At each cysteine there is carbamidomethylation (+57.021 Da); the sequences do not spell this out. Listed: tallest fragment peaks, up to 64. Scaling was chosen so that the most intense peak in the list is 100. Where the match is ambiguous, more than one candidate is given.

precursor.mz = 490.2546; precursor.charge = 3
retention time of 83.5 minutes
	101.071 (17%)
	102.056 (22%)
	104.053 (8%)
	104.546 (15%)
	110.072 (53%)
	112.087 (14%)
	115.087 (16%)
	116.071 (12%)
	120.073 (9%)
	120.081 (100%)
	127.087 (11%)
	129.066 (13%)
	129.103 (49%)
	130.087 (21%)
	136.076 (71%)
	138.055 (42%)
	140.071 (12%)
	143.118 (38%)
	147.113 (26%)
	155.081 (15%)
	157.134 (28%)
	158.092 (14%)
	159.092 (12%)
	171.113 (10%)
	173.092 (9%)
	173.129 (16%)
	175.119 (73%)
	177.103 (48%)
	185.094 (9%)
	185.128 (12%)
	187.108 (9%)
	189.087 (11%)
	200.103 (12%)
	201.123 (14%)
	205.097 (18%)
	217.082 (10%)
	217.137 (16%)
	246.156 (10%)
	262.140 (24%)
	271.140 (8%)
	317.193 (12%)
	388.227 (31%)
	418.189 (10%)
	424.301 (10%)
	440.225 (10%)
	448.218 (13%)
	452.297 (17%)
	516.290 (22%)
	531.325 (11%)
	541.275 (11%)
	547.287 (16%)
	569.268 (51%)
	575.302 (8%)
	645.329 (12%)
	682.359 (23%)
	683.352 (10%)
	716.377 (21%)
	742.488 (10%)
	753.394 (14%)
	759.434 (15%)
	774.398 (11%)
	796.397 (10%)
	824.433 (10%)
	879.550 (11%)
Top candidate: RDPAELAAEQAAAR
Conf.: 99%
Modified residues: none; Precursor error: -0.7 ppm; Cleavages seen: 10 of 13; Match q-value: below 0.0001; Protein's organism: Bordetella bronchiseptica; Neutral mass: 1467.742 Da; Order not fixed by the main ion series: R1-A4
Peak labels:
mz,ion
101.071,immonium Q
102.056,immonium E
112.087,immonium R-NH3
158.092,y1-NH3+
175.119,y1+
246.156,y2+
271.140,internal QAA
317.193,y3+
388.227,y4+
440.225,b4+
516.290,y5+
541.275,b10++
569.268,b5+
645.329,y6+
682.359,b6+
716.377,y7+
753.394,b7+
824.433,b8+

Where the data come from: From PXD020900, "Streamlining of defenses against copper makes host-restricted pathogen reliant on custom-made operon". Source organism: Bordetella bronchiseptica. Experimental condition: material: cells; medium: Stainer-Scholte medium. Proteins were digested with trypsin. Source instrument: Q Exactive.